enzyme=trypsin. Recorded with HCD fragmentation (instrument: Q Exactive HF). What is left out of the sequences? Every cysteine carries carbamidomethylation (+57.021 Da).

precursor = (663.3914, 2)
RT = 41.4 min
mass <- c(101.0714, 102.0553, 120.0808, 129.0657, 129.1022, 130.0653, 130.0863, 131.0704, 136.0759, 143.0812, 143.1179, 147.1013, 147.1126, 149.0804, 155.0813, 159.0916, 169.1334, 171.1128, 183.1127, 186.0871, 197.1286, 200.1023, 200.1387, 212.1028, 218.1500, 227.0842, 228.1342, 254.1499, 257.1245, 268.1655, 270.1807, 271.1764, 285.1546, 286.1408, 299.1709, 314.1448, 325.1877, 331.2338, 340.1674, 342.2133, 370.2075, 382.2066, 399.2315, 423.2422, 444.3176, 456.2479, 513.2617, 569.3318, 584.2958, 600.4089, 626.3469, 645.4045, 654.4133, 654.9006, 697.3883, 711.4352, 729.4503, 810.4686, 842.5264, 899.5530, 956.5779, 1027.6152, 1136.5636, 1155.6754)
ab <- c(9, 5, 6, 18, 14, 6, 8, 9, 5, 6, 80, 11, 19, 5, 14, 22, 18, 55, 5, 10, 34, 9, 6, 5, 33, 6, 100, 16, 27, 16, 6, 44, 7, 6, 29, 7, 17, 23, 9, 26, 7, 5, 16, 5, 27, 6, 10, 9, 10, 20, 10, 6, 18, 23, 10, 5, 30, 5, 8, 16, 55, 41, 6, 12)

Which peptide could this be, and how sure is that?
GLGAAGGIEGVIIAK (high, 99%)

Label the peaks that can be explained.
int GA-CO at 101.0714, immonium E at 102.0553, int GA at 129.0657, y1-H2O at 129.1022, y1-NH3 at 130.0863, int AA at 143.0812, a2 at 143.1179, y1 at 147.1126, b2 at 171.1128, int AGG at 186.0871, int GAA at 200.1023, a3 at 200.1387, y2 at 218.1500, b3 at 228.1342, int GAAG at 257.1245, int GVI at 270.1807, a4 at 271.1764, int EGV at 286.1408, b4 at 299.1709, y3 at 331.2338, a5 at 342.2133, b5 at 370.2075, y4 at 444.3176, y13-H2O++ at 569.3318, y6 at 600.4089, y7-H2O at 711.4352, y7 at 729.4503, y8 at 842.5264, y9 at 899.5530, y10 at 956.5779, y11 at 1027.6152, y13 at 1155.6754

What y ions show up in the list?
y1, y2, y3, y4, y6, y7, y8, y9, y10, y11 and y13.

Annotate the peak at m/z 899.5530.
Ion: y9. m/z: 899.5530. Corresponds to the last 9 residues (GIEGVIIAK), charge 1+.

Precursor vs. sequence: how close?
Theoretical m/z 663.3930; mass error -2.4 ppm.

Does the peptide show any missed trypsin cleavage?
The peptide contains none.